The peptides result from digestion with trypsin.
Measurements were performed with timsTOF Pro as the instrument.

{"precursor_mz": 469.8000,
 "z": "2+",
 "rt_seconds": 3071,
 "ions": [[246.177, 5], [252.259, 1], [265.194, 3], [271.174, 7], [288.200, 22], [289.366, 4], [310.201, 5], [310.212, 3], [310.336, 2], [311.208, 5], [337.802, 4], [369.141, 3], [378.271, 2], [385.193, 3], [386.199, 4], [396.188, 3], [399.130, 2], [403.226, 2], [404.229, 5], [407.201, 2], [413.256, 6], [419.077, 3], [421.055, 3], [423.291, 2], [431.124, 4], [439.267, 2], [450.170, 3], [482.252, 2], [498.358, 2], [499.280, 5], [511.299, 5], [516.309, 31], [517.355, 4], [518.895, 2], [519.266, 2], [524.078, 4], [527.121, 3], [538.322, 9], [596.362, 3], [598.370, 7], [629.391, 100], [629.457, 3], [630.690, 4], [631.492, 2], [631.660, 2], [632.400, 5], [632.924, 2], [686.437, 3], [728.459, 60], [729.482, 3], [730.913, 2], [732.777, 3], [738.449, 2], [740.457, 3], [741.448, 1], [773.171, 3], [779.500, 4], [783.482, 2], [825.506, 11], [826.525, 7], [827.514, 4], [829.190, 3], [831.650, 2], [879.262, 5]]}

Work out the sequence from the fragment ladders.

The precursor has m/z 469.8000 and charge 2+, which gives a neutral mass of 937.585 Da.

The y series is read from the C-terminus and starts from water plus a proton (19.018):
y2 288.200: +269.182 = a gap that may be L/I + R (this step gives no order)
y3 403.226: +115.026 = D
y4 516.309: +113.083 = L/I
y5 629.391: +113.082 = L/I
y6 728.459: +99.068 = V
y7 825.506: +97.047 = P
MH+ - last y ion: 113.09 = L/I

b ladder from the N-terminus, baseline proton = 1.007:
b ion 310.212: +309.205 = a gap (residues unknown)
b ion 423.291: +113.079 = L/I

The steps fix LPVLLD<gap 269.182>, where a mass stands for residues that they leave open. L = Leu or Ile.

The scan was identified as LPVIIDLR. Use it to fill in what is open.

269.182: LR, 269.185 by calculation
Whole peptide: calculated 937.596 Da, measured 937.585.

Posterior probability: 99%
Ions assigned:
271.174: y2-NH3
288.200: y2
310.212: b3
386.199: y3-NH3
403.226: y3
413.256: y7++
423.291: b4
499.280: y4-NH3
516.309: y4
629.391: y5
728.459: y6
825.506: y7